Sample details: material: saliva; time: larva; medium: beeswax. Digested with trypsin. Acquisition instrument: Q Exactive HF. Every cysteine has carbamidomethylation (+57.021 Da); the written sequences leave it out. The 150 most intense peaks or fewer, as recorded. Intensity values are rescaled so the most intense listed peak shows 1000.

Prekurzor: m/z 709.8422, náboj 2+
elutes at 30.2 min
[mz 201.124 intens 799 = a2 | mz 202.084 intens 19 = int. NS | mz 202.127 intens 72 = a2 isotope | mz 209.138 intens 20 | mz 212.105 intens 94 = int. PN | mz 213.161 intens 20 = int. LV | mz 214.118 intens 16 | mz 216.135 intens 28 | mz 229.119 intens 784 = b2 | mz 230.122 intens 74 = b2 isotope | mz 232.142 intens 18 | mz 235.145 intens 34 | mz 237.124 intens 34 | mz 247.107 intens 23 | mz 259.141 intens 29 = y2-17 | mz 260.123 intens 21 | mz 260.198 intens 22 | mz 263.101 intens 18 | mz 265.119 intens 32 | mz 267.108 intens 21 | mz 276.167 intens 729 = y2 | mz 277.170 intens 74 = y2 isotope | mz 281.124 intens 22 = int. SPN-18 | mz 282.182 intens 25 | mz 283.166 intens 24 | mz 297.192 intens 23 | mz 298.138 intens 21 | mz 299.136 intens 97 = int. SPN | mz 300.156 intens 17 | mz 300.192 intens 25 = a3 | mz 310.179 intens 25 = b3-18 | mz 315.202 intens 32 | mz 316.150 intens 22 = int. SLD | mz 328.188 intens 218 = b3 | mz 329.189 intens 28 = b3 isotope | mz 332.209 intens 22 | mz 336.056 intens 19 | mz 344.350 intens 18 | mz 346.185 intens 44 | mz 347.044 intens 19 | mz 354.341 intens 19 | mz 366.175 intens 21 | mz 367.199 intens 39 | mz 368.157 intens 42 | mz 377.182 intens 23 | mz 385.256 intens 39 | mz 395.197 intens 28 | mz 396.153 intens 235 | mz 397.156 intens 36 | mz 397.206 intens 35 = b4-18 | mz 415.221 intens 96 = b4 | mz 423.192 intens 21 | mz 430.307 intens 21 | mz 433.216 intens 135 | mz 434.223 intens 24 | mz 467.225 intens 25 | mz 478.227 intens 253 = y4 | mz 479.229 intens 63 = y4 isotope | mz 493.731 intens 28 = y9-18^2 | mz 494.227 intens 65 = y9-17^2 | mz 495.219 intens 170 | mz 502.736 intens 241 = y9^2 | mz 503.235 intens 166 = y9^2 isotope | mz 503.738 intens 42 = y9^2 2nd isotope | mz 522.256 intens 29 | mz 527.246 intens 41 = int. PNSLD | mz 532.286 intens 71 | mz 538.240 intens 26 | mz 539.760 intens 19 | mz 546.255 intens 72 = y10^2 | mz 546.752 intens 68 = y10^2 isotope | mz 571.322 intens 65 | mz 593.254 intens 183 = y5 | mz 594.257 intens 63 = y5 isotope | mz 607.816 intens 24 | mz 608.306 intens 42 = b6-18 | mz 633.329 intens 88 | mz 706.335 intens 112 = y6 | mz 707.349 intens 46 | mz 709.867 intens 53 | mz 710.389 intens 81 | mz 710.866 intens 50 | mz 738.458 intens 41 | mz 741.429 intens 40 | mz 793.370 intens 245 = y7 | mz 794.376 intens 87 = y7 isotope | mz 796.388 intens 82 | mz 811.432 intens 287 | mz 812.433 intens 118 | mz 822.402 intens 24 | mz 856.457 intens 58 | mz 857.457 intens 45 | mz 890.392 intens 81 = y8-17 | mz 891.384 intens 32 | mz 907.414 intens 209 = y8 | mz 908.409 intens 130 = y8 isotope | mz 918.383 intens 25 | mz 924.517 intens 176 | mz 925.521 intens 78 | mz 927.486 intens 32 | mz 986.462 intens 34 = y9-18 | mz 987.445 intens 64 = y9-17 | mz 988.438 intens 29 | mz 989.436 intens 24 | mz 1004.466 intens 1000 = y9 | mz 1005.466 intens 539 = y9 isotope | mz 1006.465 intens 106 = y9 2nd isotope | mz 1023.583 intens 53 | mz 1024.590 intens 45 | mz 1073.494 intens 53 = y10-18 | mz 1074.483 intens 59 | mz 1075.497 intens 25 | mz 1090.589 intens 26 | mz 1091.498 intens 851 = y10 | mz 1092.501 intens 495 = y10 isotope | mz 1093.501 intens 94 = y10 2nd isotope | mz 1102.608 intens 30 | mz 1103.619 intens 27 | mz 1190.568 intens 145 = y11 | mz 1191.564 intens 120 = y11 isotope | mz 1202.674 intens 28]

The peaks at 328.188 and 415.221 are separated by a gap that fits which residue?
gap=87.033; residue=serine (S); residue mass=87.032

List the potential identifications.
- DLVSPNSLDSDTR | almost certain, 99%

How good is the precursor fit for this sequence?
Calculated m/z 709.8415 implies an error of +0.9 ppm.

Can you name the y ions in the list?
y2, y4, y5, y6, y7, y8, y9, y10 and y11.